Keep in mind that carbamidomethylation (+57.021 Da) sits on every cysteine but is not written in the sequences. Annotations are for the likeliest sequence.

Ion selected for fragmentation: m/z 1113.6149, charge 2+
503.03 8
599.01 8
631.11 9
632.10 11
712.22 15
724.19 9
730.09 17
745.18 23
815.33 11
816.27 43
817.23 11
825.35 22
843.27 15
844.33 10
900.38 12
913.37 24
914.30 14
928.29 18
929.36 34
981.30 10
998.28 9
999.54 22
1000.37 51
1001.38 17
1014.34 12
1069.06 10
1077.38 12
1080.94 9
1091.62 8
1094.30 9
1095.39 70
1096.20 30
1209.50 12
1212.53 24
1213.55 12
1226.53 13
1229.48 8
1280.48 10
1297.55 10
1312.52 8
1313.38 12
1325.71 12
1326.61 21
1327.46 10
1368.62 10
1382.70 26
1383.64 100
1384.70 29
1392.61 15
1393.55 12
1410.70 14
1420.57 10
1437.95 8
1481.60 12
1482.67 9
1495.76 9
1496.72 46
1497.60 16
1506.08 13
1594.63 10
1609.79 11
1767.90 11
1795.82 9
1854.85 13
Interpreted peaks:
ion	m/z
y5	503.03
y6 +E	632.10
y7 +L	745.18
y8 +A	816.27
y9 +L	929.36
y10 +A	1000.37
y12 +VI	1212.53
y13 +N	1326.61
y14 +G	1383.64
y15 +L	1496.72
y16 +L	1609.79
y18 +GT	1767.90
y20++ +TE	999.54
b7	730.09
b8 +L	843.27
b9 +G	900.38
b10 +N	1014.34
b12 +VI	1226.53
b13 +A	1297.55
b14 +L	1410.70
b15 +A	1481.60
b16 +L	1594.63
b6-H2O	599.01
b7-H2O	712.22
b8-H2O	825.35
b11-H2O	1095.39
b12-NH3	1209.50
b13-NH3	1280.48
b14-H2O	1392.61
a8	815.33
y8 iso1	817.23
b8 iso1	844.33
y10 iso1	1001.38
b11-H2O iso1	1096.20
y12 iso1	1213.55
y13 iso1	1327.46
y14 iso1	1384.70
b15 iso1	1482.67
y15 iso1	1497.60
Top hit: IDTEGTLLGNVIALALEAN(+0.98)GIK [0.90]
Calculated monoisotopic mass: 2225.2155 Da; Share of listed intensity explained: 74%; Backbone bonds with an ion: 13 of 21; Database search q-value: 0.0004; Neutral mass: 2225.215 Da; Residues the ladder does not order: I1-D2, T3-E4, G5-T6, V11-I12, A18-K22

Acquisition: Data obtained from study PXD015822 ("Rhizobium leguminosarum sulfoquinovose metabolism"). This one is from Rhizobium cf. leguminosarum. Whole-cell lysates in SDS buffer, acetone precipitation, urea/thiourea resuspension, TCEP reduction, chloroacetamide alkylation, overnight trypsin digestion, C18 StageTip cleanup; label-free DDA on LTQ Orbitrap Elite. Sample conditions: material: whole cell lysate; treatment: sulfoquinovose. enzyme=trypsin. Measured on LTQ Orbitrap Elite (CID). Fragment m/z values are accurate only to about 0.5.